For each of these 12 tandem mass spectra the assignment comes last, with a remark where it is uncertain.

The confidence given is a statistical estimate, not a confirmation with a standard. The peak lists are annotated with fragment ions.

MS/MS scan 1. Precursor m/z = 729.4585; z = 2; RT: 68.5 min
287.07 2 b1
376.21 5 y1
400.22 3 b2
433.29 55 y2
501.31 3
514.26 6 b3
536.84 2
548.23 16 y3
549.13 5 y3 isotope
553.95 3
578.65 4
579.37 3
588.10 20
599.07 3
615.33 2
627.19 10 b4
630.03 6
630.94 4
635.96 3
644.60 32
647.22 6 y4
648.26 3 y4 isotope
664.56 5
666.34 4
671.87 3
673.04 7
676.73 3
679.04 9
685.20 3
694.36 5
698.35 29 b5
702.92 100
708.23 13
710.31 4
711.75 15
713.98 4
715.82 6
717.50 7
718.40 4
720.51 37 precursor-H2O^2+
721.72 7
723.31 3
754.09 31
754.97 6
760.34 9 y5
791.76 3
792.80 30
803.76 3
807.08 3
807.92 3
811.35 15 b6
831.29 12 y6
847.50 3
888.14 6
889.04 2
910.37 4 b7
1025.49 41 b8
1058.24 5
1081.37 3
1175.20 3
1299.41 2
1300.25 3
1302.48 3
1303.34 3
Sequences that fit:
1. [TMT6plex]-GINIALVN[Deamidated]GK[TMT6plex], 0.99
Modified residues: a TMT 6/10/11-plex tag on the N-terminus, deamidation on N8 and a TMT 6/10/11-plex tag on K10; Precursor error: +0.4 ppm; Bond coverage: 9 of 9; Stretches of unproven order: none

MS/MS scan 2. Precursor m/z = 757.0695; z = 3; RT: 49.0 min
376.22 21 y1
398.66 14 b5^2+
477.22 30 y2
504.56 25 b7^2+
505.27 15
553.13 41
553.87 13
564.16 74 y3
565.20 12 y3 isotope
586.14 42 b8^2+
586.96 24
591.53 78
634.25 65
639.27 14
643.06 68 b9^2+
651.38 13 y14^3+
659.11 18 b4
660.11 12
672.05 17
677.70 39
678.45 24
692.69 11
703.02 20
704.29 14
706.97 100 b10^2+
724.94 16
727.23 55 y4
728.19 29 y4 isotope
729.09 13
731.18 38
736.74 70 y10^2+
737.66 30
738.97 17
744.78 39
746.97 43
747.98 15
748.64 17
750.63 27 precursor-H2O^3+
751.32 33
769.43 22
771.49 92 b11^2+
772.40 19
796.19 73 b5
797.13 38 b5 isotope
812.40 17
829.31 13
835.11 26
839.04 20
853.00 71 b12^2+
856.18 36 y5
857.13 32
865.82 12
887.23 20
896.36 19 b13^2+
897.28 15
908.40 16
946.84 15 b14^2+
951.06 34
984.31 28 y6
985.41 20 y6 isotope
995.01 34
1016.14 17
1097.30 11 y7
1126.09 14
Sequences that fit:
1. [TMT6plex]-STLQHPDYLQEYSTK[TMT6plex] with an M+1 precursor, 0.99
Modified residues: a TMT 6/10/11-plex tag on the N-terminus and a TMT 6/10/11-plex tag on K15; Bond coverage: 11 of 14; Stretches of unproven order: T2-Q4, P6-D7

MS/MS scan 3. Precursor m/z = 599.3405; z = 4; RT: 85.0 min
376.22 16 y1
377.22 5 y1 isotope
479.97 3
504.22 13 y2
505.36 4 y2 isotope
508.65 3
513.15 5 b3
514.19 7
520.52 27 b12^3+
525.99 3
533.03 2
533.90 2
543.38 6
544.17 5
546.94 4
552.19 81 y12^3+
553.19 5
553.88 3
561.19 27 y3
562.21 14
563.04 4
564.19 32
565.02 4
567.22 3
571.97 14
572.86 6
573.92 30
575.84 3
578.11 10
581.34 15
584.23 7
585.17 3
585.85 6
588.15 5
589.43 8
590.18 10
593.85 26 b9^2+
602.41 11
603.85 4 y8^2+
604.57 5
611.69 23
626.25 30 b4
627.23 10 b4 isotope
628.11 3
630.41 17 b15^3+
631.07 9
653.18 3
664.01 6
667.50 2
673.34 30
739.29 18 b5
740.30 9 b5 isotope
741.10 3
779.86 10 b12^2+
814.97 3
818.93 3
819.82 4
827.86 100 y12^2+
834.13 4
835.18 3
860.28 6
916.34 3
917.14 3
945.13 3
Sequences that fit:
1. [TMT6plex]-LAVLLPGRHPC[Carbamidomethyl]DC[Carbamidomethyl]LGQK[TMT6plex] with an M+2 precursor, 0.99
Modified residues: a TMT 6/10/11-plex tag on the N-terminus, carbamidomethylation on C11, carbamidomethylation on C13 and a TMT 6/10/11-plex tag on K17; Bond coverage: 8 of 16; Stretches of unproven order: L1-V3, P6-H9, P10-D12, C13-L14

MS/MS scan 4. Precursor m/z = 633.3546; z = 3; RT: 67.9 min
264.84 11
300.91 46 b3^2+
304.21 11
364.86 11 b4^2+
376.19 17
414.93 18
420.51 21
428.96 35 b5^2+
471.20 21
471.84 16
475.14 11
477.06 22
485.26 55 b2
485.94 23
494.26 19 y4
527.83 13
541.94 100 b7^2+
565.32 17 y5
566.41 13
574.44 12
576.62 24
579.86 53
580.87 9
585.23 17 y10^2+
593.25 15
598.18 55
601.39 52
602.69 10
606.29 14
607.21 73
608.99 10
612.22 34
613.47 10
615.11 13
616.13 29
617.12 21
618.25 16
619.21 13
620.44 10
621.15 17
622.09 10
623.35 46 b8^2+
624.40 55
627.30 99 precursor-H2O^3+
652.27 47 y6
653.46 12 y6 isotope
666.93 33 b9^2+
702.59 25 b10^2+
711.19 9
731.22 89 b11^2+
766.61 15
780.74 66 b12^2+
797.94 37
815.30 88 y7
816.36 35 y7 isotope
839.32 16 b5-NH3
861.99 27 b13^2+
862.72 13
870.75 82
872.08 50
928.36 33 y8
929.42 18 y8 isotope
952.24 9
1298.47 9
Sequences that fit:
1. [TMT6plex]-VRDQQLIYSAGVYR with an M+1 precursor, 0.99
Modified residues: a TMT 6/10/11-plex tag on the N-terminus; Bond coverage: 12 of 13; Stretches of unproven order: V1-R2

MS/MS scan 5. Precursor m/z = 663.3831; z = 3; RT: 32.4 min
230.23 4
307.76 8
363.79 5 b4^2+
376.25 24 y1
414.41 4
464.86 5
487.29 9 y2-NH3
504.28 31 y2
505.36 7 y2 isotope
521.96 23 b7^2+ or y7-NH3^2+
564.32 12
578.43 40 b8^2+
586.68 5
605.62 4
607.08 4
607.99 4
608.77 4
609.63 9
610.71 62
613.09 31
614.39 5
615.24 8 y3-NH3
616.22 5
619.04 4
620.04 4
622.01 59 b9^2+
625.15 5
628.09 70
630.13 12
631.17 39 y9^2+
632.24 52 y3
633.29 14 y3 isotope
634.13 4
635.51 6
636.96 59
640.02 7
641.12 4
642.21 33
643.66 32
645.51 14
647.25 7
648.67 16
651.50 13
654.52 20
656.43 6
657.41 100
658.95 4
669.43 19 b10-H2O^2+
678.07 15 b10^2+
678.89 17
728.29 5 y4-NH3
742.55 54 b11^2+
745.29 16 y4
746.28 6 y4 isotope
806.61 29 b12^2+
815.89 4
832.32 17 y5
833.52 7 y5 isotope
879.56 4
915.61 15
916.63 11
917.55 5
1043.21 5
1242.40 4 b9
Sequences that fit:
1. [TMT6plex]-RNPETTNLSIQQK[TMT6plex] with an M+1 precursor, 0.99
Modified residues: a TMT 6/10/11-plex tag on the N-terminus and a TMT 6/10/11-plex tag on K13; Bond coverage: 6 of 12; Stretches of unproven order: R1-E4, T5-L8

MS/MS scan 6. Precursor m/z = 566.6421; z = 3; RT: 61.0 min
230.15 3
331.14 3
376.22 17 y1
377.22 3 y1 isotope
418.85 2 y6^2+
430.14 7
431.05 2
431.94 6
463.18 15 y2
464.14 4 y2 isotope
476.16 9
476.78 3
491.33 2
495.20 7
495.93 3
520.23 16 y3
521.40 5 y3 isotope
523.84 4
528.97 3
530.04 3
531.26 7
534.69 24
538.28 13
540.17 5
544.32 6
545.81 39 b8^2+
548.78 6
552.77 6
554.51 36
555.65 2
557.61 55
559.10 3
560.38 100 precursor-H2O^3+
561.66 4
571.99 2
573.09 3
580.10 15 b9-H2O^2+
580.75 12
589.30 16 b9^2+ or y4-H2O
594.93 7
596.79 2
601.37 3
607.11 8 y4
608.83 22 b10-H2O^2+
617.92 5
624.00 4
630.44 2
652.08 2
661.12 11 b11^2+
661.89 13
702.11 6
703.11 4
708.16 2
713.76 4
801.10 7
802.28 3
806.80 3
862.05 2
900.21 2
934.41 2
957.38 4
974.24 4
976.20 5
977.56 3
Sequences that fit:
1. [TMT6plex]-MAPGFQQTSGSK[TMT6plex] with an M+1 precursor, 0.99
Modified residues: a TMT 6/10/11-plex tag on the N-terminus and a TMT 6/10/11-plex tag on K12; Bond coverage: 5 of 11; Stretches of unproven order: M1-Q6, Q7-T8

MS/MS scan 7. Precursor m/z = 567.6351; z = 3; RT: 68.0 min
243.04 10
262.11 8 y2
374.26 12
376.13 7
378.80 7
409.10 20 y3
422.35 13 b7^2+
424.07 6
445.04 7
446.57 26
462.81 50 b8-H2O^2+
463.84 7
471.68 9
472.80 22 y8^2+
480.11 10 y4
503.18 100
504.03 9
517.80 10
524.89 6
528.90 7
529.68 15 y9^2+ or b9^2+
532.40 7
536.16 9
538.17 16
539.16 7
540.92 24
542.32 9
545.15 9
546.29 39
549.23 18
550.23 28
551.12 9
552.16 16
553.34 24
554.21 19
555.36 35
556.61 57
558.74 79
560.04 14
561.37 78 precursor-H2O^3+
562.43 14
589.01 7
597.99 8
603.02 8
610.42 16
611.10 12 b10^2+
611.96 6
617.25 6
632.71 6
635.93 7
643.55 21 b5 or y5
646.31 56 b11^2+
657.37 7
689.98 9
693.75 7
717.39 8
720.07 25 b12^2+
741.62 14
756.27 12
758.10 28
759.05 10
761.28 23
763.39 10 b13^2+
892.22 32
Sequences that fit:
1. [TMT6plex]-VAGEGLSVDYAFSR with an M+1 precursor, 0.75

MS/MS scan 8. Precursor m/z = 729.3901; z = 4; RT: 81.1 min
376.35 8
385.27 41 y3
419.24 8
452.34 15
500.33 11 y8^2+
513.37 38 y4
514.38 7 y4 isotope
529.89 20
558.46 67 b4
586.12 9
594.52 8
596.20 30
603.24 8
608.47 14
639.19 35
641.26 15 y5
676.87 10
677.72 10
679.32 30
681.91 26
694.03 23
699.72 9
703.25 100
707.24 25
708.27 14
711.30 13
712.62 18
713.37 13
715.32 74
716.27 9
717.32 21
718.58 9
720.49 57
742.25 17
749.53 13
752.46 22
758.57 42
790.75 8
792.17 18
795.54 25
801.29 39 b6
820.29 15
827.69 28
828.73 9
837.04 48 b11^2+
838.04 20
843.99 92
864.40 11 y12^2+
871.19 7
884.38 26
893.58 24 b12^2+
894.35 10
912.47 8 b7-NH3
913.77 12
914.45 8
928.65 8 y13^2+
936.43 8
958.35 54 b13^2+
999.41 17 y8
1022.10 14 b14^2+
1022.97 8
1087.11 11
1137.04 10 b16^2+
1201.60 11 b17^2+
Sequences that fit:
1. [TMT6plex]-SLAGQDQEEQK[TMT6plex]LEQETQQPLR with an M+1 precursor, 0.99
Modified residues: a TMT 6/10/11-plex tag on the N-terminus and a TMT 6/10/11-plex tag on K11; Bond coverage: 11 of 20; Stretches of unproven order: S1-G4, Q5-D6, Q7-E8, Q10-K11, E15-T16, P19-R21

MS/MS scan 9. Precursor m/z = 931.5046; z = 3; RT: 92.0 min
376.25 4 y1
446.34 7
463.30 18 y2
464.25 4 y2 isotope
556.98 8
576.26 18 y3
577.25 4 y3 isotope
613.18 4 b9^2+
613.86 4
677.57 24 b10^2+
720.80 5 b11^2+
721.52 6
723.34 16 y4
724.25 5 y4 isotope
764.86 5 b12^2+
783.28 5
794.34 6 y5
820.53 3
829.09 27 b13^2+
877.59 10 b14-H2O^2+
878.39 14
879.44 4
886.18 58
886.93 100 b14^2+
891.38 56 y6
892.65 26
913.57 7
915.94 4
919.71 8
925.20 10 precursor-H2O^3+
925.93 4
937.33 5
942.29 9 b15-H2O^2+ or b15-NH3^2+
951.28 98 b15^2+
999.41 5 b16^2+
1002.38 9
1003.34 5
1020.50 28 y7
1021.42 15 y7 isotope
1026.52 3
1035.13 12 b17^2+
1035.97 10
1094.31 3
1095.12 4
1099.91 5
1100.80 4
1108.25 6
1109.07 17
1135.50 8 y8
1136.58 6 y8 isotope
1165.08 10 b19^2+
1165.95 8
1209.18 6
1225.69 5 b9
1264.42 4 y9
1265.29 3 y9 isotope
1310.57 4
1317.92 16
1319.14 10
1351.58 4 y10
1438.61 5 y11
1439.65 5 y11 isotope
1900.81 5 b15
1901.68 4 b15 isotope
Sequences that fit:
1. [TMT6plex]-RNGLLSNQLQSSEDEPAFISK[TMT6plex] with an M+1 precursor, 0.95
Modified residues: a TMT 6/10/11-plex tag on the N-terminus and a TMT 6/10/11-plex tag on K21; Bond coverage: 12 of 20; Stretches of unproven order: R1-L9

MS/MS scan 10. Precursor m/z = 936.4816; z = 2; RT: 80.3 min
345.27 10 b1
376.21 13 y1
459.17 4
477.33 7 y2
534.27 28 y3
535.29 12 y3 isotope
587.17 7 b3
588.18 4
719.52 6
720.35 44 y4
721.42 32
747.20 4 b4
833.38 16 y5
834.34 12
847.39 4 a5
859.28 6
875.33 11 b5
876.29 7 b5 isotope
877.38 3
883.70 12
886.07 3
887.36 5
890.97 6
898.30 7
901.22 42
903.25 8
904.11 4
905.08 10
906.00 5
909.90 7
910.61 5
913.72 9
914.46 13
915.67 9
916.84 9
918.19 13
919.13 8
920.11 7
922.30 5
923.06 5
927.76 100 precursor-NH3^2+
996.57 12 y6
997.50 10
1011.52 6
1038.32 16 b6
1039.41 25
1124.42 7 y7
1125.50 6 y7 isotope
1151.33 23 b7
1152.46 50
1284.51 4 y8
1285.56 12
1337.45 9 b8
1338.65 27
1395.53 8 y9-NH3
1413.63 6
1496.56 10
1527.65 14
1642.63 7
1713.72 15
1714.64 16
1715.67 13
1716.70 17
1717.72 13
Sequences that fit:
1. [TMT6plex]-DNQC[Carbamidomethyl]QYIWGTK[TMT6plex] with an M+1 precursor, 0.65
2. [TMT6plex]-DNQC[Carbamidomethyl]Q[Deamidated]YIWGTK[TMT6plex], 0.25
Deamidation and a 13C precursor both add about 1 Da.

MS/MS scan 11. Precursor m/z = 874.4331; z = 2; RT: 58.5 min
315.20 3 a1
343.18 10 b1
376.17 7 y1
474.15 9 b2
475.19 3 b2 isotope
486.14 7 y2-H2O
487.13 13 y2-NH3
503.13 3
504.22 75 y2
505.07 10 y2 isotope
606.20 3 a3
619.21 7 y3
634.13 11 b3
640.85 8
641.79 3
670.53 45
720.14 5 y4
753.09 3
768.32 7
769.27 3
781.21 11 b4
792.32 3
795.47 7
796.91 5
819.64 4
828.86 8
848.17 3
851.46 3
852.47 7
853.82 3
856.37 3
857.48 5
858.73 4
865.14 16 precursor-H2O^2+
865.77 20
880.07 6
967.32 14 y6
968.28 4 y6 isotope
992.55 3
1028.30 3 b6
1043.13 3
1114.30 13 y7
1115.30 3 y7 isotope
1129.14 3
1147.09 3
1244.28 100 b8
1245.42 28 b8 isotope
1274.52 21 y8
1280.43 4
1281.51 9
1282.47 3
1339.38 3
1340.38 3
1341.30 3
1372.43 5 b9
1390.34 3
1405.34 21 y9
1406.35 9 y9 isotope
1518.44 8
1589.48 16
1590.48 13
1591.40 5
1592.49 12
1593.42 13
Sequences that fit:
1. [TMT6plex]-LMC[Carbamidomethyl]FSC[Carbamidomethyl]TDQK[TMT6plex], 0.99
Modified residues: a TMT 6/10/11-plex tag on the N-terminus, carbamidomethylation on C3, carbamidomethylation on C6 and a TMT 6/10/11-plex tag on K10; Precursor error: +0.4 ppm; Bond coverage: 8 of 9; Stretches of unproven order: S5-C6

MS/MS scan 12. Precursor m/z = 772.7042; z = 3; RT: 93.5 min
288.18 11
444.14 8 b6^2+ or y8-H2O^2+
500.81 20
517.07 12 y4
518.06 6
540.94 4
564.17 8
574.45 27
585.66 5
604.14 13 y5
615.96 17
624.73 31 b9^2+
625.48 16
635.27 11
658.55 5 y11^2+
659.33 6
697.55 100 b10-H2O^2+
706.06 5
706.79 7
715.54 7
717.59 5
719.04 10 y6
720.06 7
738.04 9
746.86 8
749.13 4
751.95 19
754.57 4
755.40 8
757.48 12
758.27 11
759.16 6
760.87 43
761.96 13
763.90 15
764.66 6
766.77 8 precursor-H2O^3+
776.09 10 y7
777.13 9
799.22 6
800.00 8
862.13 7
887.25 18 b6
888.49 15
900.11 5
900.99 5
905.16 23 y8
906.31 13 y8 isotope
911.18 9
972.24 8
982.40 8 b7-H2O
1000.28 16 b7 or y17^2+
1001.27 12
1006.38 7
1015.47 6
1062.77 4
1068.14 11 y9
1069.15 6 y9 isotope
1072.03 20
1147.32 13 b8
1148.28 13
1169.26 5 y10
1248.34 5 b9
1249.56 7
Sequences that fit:
1. [TMT6plex]-SPTDWALFTYEGN[Deamidated]SNDIR, 0.80
2. [TMT6plex]-SPTDWALFTYEGNSN[Deamidated]DIR, 0.15
Same sequence; the site is what is uncertain.

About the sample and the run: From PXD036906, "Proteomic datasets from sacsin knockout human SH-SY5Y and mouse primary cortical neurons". The sample material stems from Mus musculus. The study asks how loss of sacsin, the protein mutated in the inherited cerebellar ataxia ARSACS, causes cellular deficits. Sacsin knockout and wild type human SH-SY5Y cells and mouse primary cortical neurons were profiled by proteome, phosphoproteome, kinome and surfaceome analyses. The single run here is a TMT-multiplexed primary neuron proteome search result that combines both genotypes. Protein cleavage by trypsin. The method of fragmentation was CID. Expect fragment mass errors of up to 0.5 m/z.